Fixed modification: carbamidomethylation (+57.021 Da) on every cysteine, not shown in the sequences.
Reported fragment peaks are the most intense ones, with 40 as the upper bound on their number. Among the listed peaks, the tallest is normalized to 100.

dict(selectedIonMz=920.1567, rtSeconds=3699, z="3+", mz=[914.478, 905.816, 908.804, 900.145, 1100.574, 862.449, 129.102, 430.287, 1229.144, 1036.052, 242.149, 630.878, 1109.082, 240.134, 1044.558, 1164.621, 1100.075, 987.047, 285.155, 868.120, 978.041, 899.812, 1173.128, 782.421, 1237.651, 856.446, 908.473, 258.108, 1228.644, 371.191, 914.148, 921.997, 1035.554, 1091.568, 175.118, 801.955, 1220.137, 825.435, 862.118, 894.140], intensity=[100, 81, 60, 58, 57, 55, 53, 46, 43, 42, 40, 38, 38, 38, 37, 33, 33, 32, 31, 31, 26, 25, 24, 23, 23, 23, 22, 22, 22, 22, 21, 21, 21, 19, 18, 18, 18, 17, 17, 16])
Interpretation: [Carbamyl]-LQEKEDLQELNDRLAVYIDRVR (prob. 90%)
Mods: carbamylation on the N-terminus
Molecular formula: C118H196N36O40
Monoisotopic mass: 2757.4410 Da
Mass error: +2.6 ppm
Matched intensity: 68%
Backbone bonds with an ion: 10 of 21
Protein: Prelamin-A/C (LMNA, P02545)
Observed mass: 2757.448 Da
Peak labels:
prec-NH3+++	914.478
y18-NH3++	1100.574
a1	129.102
y3	430.287
y20-NH3++	1229.144
y17-NH3++	1036.052
int. LQ	242.149
y10++	630.878
y18++	1109.082
y17++	1044.558
y19-NH3++	1164.621
y18-H2O++	1100.075
y16++	987.047
b2	285.155
y21+++	868.120
y16-H2O++	978.041
y19++	1173.128
y19+++	782.421
y20++	1237.651
int. QE	258.108
y20-H2O++	1228.644
int. LQE	371.191
prec-H2O+++	914.148
y15-NH3++	921.997
y17-H2O++	1035.554
y1	175.118
y13++	801.955
y20+++	825.435

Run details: Source species: Homo sapiens. Sample details: clinical group: histologically normal; time: fetal; material: testis; extract: basic reversed-phase peptide fractionation; method: basic reversed-phase fractionation, LTQ Orbitrap Elite; fraction: 10. Cleavage enzyme: trypsin. The fragmentation method was HCD.